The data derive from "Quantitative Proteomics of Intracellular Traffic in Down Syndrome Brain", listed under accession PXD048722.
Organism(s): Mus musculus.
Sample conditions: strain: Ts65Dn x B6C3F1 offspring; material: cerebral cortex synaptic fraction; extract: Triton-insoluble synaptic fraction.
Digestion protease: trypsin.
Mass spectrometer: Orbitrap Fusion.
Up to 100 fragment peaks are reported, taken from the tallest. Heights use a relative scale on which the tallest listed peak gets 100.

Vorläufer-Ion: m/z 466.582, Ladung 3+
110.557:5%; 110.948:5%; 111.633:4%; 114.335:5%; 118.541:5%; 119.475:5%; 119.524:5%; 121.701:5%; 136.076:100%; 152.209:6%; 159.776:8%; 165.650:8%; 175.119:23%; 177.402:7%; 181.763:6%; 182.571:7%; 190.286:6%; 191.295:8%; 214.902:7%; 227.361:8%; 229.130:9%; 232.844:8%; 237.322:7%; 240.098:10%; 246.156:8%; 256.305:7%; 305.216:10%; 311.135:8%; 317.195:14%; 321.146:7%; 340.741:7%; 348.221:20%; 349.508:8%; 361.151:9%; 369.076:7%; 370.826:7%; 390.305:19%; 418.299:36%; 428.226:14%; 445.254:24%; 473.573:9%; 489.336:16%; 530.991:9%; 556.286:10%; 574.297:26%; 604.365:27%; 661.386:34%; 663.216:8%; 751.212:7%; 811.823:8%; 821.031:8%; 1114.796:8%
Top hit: [TMTpro]-IADGYEQAAR
P(correct): 99%
Mods: a TMTpro tag on the N-terminus; Molecular formula: C54[13C]7H97N15[15N]2O20; Calculated mass: 1396.7271 Da; Explained intensity: 58%; Bond coverage: 9 of 9; Protein match: T-complex protein 1 subunit epsilon (Cct5, P80316); Taxon: Mus musculus; Measured neutral mass: 1396.724 Da
Assigned peaks:
imm(Y) 136.076
y(1) 175.119
y(2)-NH3 229.130
y(2) 246.156
whole tag 305.216
y(3) 317.195
a(1) 390.305
b(1) 418.299
y(4)-NH3 428.226
y(4) 445.254
b(2) 489.336
y(5)-H2O 556.286
y(5) 574.297
b(3) 604.365
b(4) 661.386